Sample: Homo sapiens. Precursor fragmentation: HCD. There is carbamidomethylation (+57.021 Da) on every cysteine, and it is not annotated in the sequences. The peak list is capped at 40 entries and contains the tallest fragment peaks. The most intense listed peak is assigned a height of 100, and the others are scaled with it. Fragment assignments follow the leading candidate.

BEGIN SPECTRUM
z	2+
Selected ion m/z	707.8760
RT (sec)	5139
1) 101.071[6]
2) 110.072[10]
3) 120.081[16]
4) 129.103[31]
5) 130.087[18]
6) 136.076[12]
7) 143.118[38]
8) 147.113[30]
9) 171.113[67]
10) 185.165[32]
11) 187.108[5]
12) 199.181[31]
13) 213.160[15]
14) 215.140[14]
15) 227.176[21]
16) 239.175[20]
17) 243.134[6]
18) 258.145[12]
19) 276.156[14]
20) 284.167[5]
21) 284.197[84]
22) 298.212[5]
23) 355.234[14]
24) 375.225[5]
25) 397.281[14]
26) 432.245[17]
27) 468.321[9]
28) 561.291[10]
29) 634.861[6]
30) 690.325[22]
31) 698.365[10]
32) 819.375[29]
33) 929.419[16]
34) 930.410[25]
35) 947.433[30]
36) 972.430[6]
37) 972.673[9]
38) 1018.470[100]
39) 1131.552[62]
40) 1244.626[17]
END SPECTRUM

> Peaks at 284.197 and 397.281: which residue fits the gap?
The interval measures 113.084 and matches leucine or isoleucine (L/I), residue mass 113.084.

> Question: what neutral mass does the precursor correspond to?
With 1.00728 as the proton mass, (m/z − 1.00728) × 2 = 1413.737 Da.

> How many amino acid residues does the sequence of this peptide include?
13 amino acid residues.

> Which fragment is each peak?
101.071 imm. Q, 129.103 y1-18, 130.087 y1-17, 143.118 a2, 147.113 y1, 171.113 b2, 185.165 int. VI-28, 199.181 int. IL-28, 213.160 int. VI, 227.176 int. IL, 258.145 y2-18, 276.156 y2, 284.197 b3, 298.212 int. ILA, 375.225 y3, 397.281 b4, 432.245 y4, 468.321 b5, 561.291 y5, 690.325 y6, 819.375 y7, 929.419 y8-18, 930.410 y8-17, 947.433 y8, 1018.470 y9, 1131.552 y10

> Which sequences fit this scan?
AVILAQEEEGVEK
Est. probability: 0.99

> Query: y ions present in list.
y1, y2, y3, y4, y5, y6, y7, y8, y9 and y10.

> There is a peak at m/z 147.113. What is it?
The signal at m/z 147.113 corresponds to y1, namely the last residue (K), charge 1+.

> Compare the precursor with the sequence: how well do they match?
The m/z calculates to 707.8748, so the error is +1.6 ppm.